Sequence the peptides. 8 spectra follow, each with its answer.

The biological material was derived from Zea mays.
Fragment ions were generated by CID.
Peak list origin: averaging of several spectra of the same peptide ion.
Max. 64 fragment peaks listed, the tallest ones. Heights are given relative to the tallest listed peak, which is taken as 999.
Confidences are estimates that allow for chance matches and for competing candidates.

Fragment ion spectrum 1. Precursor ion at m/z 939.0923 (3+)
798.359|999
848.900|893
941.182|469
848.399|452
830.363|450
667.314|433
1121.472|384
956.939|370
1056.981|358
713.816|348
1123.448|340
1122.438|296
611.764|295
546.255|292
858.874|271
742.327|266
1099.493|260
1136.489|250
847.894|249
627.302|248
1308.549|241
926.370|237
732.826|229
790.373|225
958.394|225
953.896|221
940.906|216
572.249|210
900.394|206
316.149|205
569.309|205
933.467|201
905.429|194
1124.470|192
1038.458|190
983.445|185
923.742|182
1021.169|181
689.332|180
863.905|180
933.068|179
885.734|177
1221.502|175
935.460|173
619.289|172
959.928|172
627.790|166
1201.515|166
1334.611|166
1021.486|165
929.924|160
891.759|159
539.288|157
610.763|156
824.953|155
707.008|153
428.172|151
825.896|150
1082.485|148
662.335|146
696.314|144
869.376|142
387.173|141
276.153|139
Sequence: LSDVMSEHSLGPN[Deamidated]GGLVYC[Carbamidomethyl]MDYLEK
Estimated confidence: 0.90
Backbone bonds with an ion: 11 of 24
Peak labels:
y6	798.359
b17^2+ 13C2	848.900
b17^2+ 13C	848.399
y14^2+	830.363
y5	667.314
y8	1121.472
b21-H2O^2+	1123.448
b5	546.255
y15^2+	858.874
b10	1099.493
b17^2+	847.894
b12^2+	627.302
b15-H2O^2+	732.826
y7	958.394
b3	316.149
p-H2O^3+	933.068
y9^2+	610.763
y2	276.153

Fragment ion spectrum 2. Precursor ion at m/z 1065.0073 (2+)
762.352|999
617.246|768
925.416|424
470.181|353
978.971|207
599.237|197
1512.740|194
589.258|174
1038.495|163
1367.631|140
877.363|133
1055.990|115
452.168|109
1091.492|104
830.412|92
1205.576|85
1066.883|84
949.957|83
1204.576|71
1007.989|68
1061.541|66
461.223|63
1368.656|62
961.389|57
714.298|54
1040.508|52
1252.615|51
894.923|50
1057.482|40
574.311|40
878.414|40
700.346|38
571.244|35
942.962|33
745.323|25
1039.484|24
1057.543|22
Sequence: N[Deamidated]GPAEFPYTLLYPNTSDTK
Estimated confidence: 0.99
Backbone bonds with an ion: 9 of 18
Peak labels:
y7	762.352
b6	617.246
y8	925.416
b5	470.181
y17^2+	978.971
b6-H2O	599.237
y13	1512.740
a6	589.258
y9	1038.495
b12	1367.631
b8	877.363
p-H2O^2+	1055.990
b5-H2O	452.168
b10	1091.492
y14^2+	830.412
b11 13C	1205.576
b11	1204.576
b12 13C	1368.656
b9-NH3	961.389
b7	714.298
y11	1252.615
y15^2+	894.923
y7-NH3	745.323
y9 13C	1039.484

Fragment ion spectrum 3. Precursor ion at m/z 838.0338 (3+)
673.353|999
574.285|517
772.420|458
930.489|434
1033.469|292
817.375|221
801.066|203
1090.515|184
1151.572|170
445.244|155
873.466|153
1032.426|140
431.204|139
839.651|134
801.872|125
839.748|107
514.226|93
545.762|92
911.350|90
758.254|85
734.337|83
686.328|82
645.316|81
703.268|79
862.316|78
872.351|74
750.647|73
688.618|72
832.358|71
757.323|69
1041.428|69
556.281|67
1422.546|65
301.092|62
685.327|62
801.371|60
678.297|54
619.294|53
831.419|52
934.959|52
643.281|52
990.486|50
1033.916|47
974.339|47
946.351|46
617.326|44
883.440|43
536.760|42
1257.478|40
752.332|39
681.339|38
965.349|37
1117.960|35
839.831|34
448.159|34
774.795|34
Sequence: LMWPDGGDNSDSFC[Carbamidomethyl]GTVVEAAQR
Estimated confidence: 0.99
Backbone bonds with an ion: 12 of 22
Peak labels:
y6	673.353
y5	574.285
y7	772.420
y9	930.489
y10	1090.515
y4	445.244
y8	873.466
y20-H2O^2+	1032.426
b3	431.204
y10^2+	545.762
b8	872.351
b7	757.323
y20^2+	1041.428
y5-H2O	556.281
b13	1422.546
y11^2+	619.294
b5	643.281
y10-H2O^2+	536.760

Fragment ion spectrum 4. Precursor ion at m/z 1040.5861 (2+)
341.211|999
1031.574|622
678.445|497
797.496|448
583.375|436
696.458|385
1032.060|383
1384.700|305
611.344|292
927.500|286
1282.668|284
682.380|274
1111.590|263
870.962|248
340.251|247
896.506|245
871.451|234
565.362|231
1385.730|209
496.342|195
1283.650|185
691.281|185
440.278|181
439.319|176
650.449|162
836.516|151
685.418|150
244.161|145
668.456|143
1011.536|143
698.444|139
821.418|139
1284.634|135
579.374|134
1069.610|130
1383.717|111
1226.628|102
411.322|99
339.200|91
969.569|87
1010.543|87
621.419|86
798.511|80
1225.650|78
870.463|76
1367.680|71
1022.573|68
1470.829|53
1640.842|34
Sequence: LIIVGSITGN[Deamidated]TNTLAGNVPPK
Estimated confidence: 0.85
Lower-ranked matches: LIIVGSITGNTN[Deamidated]TLAGNVPPK - 0.10
The peaks do not settle the modification site.
Backbone bonds with an ion: 16 of 20
Peak labels under the best match:
y3	341.211
p-H2O^2+	1031.574
b7-H2O	678.445
b8	797.496
b6	583.375
b7	696.458
p-NH3^2+	1032.060
y14	1384.700
y6	611.344
y19^2+	927.500
y7	682.380
y11	1111.590
y18^2+	870.962
b3	340.251
y9	896.506
y18^2+ 13C	871.451
b6-H2O	565.362
b5	496.342
y13	1283.650
y4	440.278
b4	439.319
b9-H2O	836.516
y2	244.161
a7	668.456
y17^2+	821.418
y13 13C	1284.634
y12	1226.628
a4	411.322
b10	969.569
y10	1010.543
b8 13C	798.511
y14-NH3	1367.680
b17	1640.842

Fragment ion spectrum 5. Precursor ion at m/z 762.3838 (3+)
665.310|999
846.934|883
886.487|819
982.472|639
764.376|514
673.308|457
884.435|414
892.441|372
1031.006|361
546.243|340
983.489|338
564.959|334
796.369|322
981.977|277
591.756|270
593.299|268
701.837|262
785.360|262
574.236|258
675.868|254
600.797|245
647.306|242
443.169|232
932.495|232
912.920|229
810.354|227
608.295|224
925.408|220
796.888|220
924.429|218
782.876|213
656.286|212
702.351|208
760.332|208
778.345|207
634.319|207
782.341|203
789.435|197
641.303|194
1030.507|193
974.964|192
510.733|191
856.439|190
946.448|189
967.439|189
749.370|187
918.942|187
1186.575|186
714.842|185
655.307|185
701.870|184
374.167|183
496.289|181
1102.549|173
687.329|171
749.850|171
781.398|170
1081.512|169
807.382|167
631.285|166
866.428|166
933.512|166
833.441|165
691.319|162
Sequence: NSSDGLVPLPLNADGAVGSGTSTR
Estimated confidence: 0.90
Backbone bonds with an ion: 7 of 23
Peak labels:
y7	665.310
y8	764.376
b7	673.308
y10	892.441
a6	546.243
y15^2+	701.837
b6	574.236
y7-H2O	647.306
y20-H2O^2+	932.495
y6	608.295
b7-NH3	656.286
y15^2+ 13C	702.351
y18^2+	856.439
y16-H2O^2+	749.370

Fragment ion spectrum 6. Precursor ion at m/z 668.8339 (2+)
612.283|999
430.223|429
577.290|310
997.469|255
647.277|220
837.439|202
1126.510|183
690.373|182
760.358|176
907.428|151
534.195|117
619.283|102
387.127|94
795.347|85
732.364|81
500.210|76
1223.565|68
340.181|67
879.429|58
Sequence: LPEC[Carbamidomethyl]FIFPADK
Estimated confidence: 0.99
Backbone bonds with an ion: 7 of 10
Peak labels:
y10^2+	612.283
y4	430.223
y5	577.290
y8	997.469
b5	647.277
y7	837.439
y9	1126.510
y6	690.373
b6	760.358
b7	907.428
int. PEC[Carbamidomethyl]F	534.195
a5	619.283
int. PEC[Carbamidomethyl]	387.127
a6	732.364
b4	500.210
y10	1223.565
b3	340.181
a7	879.429

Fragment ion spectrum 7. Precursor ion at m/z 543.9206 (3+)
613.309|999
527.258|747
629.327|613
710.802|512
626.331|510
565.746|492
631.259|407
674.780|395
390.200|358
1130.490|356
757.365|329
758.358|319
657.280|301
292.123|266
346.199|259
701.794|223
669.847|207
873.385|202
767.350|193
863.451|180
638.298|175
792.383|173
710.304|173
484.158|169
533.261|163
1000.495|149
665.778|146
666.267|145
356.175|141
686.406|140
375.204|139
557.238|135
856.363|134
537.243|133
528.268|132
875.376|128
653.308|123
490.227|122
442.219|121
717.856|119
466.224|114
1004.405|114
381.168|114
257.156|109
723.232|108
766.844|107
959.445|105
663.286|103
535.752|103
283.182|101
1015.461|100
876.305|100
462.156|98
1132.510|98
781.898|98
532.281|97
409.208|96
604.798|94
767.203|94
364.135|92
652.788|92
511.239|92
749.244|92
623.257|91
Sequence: PLASMN[Deamidated]GSNMVHGGTR
Estimated confidence: 0.95
Lower-ranked matches: PLASMNGSN[Deamidated]MVHGGTR - 0.05
The peaks do not settle the modification site.
Backbone bonds with an ion: 10 of 15
Peak labels under the best match:
y5	527.258
y6	626.331
y11^2+	565.746
y12^2+	631.259
y13^2+	674.780
y4	390.200
y11	1130.490
y7	757.365
y7 13C	758.358
y14-NH3^2+	701.794
b9	873.385
y15^2+ 13C	767.350
y14^2+	710.304
y13-H2O^2+	665.778
y13-NH3^2+	666.267
y11-NH3^2+	557.238
y5 13C	528.268
b10	1004.405
y15^2+	766.844
y10	1015.461

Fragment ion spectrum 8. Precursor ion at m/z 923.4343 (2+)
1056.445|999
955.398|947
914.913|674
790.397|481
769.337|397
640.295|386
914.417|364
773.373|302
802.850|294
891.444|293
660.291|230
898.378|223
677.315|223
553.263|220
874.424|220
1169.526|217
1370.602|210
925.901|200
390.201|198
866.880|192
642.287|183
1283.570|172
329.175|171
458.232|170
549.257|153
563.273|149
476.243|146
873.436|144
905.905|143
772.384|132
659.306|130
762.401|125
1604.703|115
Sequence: LQSFSNLTGEESYQSR
Estimated confidence: 0.99
Backbone bonds with an ion: 13 of 15
Peak labels:
y9	1056.445
y8	955.398
p-NH3^2+	914.913
b7	790.397
y6	769.337
y5	640.295
p-H2O^2+	914.417
b7-NH3	773.373
y14^2+	802.850
b8	891.444
b6-NH3	660.291
y7	898.378
b6	677.315
y4	553.263
b8-NH3	874.424
y10	1169.526
y12	1370.602
y3	390.201
y15^2+	866.880
y11^2+	642.287
y11	1283.570
b3	329.175
b4-H2O	458.232
b5	563.273
b4	476.243
b8-H2O	873.436
b7-H2O	772.384
b6-H2O	659.306
a7	762.401
y14	1604.703